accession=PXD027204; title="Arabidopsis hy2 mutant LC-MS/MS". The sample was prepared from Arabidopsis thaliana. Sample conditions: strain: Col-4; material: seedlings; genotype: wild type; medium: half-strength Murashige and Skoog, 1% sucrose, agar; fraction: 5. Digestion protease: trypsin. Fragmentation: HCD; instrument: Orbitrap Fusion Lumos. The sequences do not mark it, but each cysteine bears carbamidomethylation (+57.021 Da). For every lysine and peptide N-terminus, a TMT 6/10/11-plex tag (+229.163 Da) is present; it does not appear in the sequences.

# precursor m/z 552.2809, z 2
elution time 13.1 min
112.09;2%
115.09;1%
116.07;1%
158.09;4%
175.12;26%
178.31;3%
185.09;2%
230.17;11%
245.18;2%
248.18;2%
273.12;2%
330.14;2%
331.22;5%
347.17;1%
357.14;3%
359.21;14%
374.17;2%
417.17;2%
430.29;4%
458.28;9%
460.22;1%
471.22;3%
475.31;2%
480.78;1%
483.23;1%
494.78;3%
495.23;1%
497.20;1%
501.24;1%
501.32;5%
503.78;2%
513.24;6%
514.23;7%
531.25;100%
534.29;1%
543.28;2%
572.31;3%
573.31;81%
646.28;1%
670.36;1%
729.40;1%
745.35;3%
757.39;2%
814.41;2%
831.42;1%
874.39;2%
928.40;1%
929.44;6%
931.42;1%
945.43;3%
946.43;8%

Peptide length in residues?
Peptide length = 8 residues.

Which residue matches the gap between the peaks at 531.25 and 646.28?
The difference is 115.03, which corresponds to aspartate (D), residue mass 115.03.

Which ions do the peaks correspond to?
y1 +R = 175.12; y3 +GD = 347.17; y5 +PS = 531.25; y6 +D = 646.28; y7 +V = 745.35; b1 +E = 359.21; b2 +V = 458.28; b3 +D = 573.31; b4 +P = 670.36; b5 +S = 757.39; b6 +G = 814.41; b7 +D = 929.44; y1-NH3 = 158.09; y2-NH3 = 273.12; y3-NH3 = 330.14; y4-NH3 = 417.17; y5-H2O = 513.24; y5-NH3 = 514.23; a1 = 331.22; a2 = 430.29; a5 = 729.40; p-H2O++ = 543.28; int PS = 185.09; int DPSG = 357.14; immonium R-NH3 = 112.09; tag ion = 230.17

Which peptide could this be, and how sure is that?
EVDPSGDR (0.99)

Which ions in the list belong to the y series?
y1, y3, y5, y6 and y7.

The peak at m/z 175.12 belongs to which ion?
Ion: y1. m/z: 175.12. Corresponds to the last residue (R), charge 1+.

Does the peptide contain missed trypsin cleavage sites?
Missed cleavages: none.

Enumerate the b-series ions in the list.
b1, b2, b3, b4, b5, b6 and b7.